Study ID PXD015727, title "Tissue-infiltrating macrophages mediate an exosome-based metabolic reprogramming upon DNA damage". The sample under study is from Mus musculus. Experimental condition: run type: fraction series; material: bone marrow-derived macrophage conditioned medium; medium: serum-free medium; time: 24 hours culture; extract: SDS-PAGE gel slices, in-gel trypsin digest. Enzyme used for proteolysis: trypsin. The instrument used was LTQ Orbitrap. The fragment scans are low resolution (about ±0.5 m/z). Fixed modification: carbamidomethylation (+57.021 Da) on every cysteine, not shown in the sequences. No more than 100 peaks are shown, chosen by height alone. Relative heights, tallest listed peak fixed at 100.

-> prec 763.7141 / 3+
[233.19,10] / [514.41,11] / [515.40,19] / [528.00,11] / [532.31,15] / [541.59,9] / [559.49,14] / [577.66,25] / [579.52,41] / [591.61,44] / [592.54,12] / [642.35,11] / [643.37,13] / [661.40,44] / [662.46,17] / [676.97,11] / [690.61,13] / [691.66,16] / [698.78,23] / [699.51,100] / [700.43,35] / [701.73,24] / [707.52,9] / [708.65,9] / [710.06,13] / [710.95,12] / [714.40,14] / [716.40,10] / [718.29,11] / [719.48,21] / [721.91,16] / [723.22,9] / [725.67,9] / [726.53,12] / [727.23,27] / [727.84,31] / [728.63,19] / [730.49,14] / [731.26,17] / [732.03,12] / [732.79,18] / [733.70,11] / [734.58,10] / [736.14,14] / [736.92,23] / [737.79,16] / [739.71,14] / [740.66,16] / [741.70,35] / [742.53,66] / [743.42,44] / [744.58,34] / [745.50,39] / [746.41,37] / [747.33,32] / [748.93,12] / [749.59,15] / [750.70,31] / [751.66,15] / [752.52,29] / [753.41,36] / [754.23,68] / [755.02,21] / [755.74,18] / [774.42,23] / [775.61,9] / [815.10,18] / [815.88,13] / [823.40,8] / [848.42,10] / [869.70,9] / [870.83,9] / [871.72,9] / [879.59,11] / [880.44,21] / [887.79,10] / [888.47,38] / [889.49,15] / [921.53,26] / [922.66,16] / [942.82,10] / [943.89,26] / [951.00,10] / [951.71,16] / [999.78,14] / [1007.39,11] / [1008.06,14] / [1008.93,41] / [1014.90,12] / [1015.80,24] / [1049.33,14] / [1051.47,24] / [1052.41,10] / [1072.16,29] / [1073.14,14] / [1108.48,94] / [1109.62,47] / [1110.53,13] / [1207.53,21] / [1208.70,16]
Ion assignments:
532.31	y(4)+
661.40	y(5)+ +E
774.42	y(6)+ +I
888.47	y(7)+ +N
1051.47	y(8)+ +Y
1108.48	y(9)+ +G
1207.53	y(10)+ +V
951.00	y(15)++
815.10	b(13)++
879.59	b(14)++ +E
1008.06	b(16)++ +QE
643.37	y(5)-H2O+
233.19	a(2)+
591.61	b(9)++ or y(14)+++
662.46	y(5)+ 13C
775.61	y(6)+ 13C
889.49	y(7)+ 13C
1052.41	y(8)+ 13C
1109.62	y(9)+ 13C
1208.70	y(10)+ 13C
Top hit: M[Oxidation]IKEKLCYVGYNIEQEQK, near certain, 99%
Modifications: oxidation on M1
Chemical formula: C100H161N25O32S2
Precursor error: +1.0 ppm
Backbone bonds with an ion: 9 of 17
Neutral mass: 2288.120 Da
Stretches of unproven order: M1-K3, E4-Y8, Q15-E16, Q17-K18